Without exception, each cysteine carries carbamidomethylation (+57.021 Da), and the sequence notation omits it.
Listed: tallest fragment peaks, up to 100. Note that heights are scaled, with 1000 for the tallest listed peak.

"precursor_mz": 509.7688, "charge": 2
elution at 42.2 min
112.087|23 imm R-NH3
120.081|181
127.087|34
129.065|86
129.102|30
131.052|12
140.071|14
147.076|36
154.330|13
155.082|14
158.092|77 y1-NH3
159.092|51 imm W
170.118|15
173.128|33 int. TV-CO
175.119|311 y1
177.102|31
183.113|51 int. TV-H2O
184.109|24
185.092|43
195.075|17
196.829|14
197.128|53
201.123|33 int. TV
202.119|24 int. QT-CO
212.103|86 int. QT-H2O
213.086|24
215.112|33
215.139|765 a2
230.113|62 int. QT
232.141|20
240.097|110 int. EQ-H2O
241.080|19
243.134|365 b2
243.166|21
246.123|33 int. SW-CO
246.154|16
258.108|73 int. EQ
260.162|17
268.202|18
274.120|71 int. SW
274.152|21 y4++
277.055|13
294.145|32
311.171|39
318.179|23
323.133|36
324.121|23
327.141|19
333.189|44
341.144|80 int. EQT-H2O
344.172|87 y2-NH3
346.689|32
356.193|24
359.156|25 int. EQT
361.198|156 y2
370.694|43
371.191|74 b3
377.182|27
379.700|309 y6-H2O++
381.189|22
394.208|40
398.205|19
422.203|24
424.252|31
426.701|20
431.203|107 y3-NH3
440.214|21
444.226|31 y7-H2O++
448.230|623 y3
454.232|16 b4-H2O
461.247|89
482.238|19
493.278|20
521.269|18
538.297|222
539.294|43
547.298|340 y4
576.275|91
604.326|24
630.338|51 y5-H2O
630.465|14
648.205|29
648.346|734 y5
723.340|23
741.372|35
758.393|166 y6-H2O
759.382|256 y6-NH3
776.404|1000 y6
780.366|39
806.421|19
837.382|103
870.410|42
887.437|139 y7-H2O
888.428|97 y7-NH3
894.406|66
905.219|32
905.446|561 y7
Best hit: IEQTVSWR
Confidence: 99%
Calculated monoisotopic mass: 1017.5243 Da; Matched intensity: 76%; Protein: Extracellular solute-binding, family 5 ABC-type transporter protein (Rmet_2496, Q1LKF3); Species: Cupriavidus metallidurans; Neutral mass: 1017.523 Da; Stretches of unproven order: none

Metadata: Sampled organism(s): Cupriavidus metallidurans CH34. The sample: medium: Tris-buffered mineral salt medium with sodium gluconate. Peptides were produced with trypsin as the protease. Instrument and fragmentation method: Orbitrap Exploris 480, HCD.